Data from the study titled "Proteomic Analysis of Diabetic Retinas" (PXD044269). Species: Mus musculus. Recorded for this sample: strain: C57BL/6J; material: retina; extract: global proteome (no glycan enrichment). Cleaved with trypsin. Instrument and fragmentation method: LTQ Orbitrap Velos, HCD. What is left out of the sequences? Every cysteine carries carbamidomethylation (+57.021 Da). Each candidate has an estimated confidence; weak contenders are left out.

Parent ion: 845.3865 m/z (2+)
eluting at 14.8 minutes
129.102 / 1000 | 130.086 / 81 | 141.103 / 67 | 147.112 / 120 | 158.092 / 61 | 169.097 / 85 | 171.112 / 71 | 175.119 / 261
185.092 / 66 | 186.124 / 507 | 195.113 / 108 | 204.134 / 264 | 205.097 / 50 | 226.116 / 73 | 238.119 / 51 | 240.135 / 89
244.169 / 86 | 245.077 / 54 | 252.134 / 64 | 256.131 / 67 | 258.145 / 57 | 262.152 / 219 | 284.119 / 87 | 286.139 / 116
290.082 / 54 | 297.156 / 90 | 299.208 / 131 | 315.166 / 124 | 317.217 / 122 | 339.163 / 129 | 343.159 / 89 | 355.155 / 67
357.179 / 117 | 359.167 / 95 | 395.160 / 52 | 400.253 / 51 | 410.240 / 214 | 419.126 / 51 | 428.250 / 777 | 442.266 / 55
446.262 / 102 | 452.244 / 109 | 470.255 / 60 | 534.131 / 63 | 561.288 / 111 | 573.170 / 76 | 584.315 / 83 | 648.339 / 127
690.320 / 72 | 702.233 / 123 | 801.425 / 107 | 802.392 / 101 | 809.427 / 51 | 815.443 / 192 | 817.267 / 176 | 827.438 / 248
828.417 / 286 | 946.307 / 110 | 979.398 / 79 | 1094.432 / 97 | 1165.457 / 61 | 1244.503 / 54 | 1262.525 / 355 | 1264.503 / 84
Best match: LGKEPADCEEDELGK
Conf.: very high
Other possibilities: n/a
Modifications: only the fixed ones | Mass error: +1.3 ppm | Bond coverage: 12 of 14 | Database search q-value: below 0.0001 | Organism: Mus musculus | Order taken from the database: L1-G2, C8-E9
Ion assignments:
147.112,y1
204.134,y2
317.217,y3
446.262,y4
561.288,y5
690.320,y6
979.398,y8
1094.432,y9
1165.457,y10
1262.525,y11
171.112,b2
299.208,b3
428.250,b4
1244.503,b11
129.102,y1-H2O
130.086,y1-NH3
186.124,y2-H2O
410.240,b4-H2O
400.253,a4
297.156,GKE-H2O internal
315.166,GKE internal